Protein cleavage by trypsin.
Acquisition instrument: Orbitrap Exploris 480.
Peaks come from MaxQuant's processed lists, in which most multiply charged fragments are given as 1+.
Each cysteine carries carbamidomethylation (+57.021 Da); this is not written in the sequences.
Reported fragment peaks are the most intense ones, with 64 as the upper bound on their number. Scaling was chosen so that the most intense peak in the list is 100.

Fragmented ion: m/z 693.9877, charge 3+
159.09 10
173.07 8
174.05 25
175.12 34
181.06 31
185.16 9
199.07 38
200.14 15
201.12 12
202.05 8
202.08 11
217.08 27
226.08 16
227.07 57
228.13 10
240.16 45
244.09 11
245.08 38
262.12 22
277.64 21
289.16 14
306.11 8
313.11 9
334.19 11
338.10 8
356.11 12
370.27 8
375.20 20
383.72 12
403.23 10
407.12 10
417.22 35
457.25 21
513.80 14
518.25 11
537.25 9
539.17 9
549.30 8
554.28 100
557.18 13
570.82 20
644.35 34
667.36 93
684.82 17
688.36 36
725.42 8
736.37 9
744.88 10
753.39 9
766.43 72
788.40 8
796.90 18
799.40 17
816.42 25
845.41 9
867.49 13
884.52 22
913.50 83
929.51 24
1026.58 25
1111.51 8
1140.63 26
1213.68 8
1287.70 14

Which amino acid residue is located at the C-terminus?
Arginine (R)

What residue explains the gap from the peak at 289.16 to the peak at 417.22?
Between the peaks lies a gap of 128.06, matching glutamine (Q), for which the residue mass is 128.06.

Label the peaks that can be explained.
Imm-W	159.09
y1	175.12
internal-NL-CO	200.14
internal-NS	202.08
a2	217.08
internal-EN-H2O	226.08
b2-H2O	227.07
internal-NL	228.13
internal-EN	244.09
b2	245.08
internal-FN	262.12
y4++	277.64
y2	289.16
internal-SW(diox)	306.11
y5++	334.19
b3-H2O	356.11
y6-NH3++	375.20
y6++	383.72
y3	417.22
y7++	457.25
y8++	513.80
y4-NH3	537.25
y4	554.28
b5-H2O	557.18
y9++	570.82
y10++	644.35
y5	667.36
y11-NH3++	744.88
y11++	753.39
y6	766.43
y12-NH3++	788.40
y12++	796.90
y13-NH3++	845.41
y7	913.50
y8	1026.58
y9	1140.63
y10	1287.70

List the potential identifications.
EDENSW(diox)FNLFVIHQNR
Match probability: 90%
Runners-up: nothing close

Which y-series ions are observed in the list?
y1, y2, y3, y4, y5, y6, y7, y8, y9, y10, y11 and y12.

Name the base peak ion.
The peak at m/z 554.28 comes from y4, that is, the last 4 residues (HQNR), charge 1+.